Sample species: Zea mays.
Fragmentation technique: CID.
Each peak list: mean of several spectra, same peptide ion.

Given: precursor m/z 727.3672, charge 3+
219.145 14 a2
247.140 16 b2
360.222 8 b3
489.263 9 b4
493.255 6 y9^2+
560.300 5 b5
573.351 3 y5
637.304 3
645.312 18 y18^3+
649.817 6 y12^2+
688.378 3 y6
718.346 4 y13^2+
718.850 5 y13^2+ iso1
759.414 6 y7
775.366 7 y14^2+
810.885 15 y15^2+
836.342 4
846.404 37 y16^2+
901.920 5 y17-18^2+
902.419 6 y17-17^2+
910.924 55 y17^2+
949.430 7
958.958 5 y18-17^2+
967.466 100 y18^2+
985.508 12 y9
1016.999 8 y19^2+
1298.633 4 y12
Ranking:
1. FVIEAANHPTDPEADEILAK (99%)
Modified residues: none; Molecular formula: C97H150N24O33; Stretches of unproven order: P9-D11, P12-E13, E16-K20